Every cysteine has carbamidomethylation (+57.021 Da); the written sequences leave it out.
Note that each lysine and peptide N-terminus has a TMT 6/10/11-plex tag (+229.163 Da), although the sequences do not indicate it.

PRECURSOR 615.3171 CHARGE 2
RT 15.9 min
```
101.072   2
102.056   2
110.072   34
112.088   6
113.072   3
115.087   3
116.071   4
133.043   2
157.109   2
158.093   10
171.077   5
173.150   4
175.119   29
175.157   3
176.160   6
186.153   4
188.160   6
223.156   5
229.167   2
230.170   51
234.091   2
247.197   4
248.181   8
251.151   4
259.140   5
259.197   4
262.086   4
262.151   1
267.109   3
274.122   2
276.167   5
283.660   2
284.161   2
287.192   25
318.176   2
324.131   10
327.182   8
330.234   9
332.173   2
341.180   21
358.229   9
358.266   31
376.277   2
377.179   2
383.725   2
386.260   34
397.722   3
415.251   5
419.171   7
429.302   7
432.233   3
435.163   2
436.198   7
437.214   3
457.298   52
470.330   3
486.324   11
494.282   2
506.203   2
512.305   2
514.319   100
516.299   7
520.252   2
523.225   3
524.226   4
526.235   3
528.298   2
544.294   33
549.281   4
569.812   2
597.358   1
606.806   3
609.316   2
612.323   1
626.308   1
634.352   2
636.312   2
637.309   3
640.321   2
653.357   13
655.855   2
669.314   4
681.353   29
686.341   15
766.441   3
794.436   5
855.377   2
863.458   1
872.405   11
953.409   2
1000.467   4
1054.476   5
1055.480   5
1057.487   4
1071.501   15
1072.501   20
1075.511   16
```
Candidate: QGEHICTR
Probability: 99%
Elemental formula: C47[13C]4H85N16[15N]O16S
Calculated monoisotopic mass: 1228.6185 Da
Explained intensity: 43%
Cleavages seen: 7 of 7
Taxon: Mus musculus
Measured neutral mass: 1228.620 Da
Peaks accounted for:
| m/z | ion |
|---|---|
| 101.07 | immonium Q |
| 102.06 | immonium E |
| 110.07 | immonium H |
| 112.09 | immonium R-NH3 |
| 133.04 | immonium C(cam) |
| 157.11 | y1-H2O |
| 158.09 | y1-NH3 |
| 175.12 | y1 |
| 230.17 | intact tag |
| 259.14 | y2-NH3 |
| 276.17 | y2 |
| 324.13 | internal GEH |
| 330.23 | a1 |
| 332.17 | b4-H2O++ |
| 341.18 | b4++ |
| 358.23 | b1 |
| 397.72 | b5++ |
| 415.25 | b2 |
| 419.17 | y3-NH3 |
| 436.20 | y3 |
| 437.21 | internal GEHI |
| 516.30 | a3 |
| 544.29 | b3 |
| 549.28 | y4 |
| 606.81 | precursor-NH3++ |
| 653.36 | a4 |
| 669.31 | y5-NH3 |
| 681.35 | b4 |
| 686.34 | y5 |
| 766.44 | a5 |
| 794.44 | b5 |
| 855.38 | y7-NH3 |
| 872.41 | y7 |

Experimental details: Material from Mus musculus was analysed. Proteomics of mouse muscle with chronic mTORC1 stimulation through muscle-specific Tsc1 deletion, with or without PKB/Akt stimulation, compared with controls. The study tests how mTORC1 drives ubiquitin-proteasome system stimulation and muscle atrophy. Sample details: material: skeletal muscle. Digestion enzyme: trypsin. The mass spectrometer was Q Exactive HF.